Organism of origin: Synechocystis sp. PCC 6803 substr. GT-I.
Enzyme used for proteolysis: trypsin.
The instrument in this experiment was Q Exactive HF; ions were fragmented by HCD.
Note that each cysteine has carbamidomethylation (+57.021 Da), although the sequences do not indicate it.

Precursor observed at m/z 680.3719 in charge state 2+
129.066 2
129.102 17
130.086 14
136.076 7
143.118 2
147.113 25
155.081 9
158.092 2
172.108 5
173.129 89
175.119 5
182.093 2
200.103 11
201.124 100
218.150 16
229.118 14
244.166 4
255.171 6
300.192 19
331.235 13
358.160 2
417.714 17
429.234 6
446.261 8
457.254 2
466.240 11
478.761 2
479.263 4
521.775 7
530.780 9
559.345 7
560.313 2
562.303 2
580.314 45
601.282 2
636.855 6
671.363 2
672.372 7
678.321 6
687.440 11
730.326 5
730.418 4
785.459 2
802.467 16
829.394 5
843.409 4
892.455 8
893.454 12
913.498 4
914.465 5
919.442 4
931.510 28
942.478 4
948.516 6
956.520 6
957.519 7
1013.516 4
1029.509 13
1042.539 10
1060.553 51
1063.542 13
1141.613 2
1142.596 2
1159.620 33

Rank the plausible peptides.
SLVEEDKLDLAK
Match confidence: 99%

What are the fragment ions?
129.102 -> y1-H2O, 130.086 -> y1-NH3, 147.113 -> y1, 173.129 -> a2, 201.124 -> b2, 218.150 -> y2, 229.118 -> internal VE, 300.192 -> b3, 331.235 -> y3, 358.160 -> internal VEE, 429.234 -> b4, 446.261 -> y4, 457.254 -> y8-H2O²⁺, 521.775 -> y9-H2O²⁺, 530.780 -> y9²⁺, 559.345 -> y5, 580.314 -> y10²⁺, 636.855 -> y11²⁺, 671.363 -> prec-H2O²⁺, 687.440 -> y6, 802.467 -> y7, 913.498 -> y8-H2O, 931.510 -> y8, 1029.509 -> b9, 1042.539 -> y9-H2O, 1060.553 -> y9, 1141.613 -> y10-H2O, 1142.596 -> b10, 1159.620 -> y10

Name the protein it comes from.
Phosphoglycerate kinase (pgk, P74421), residues 241 to 252.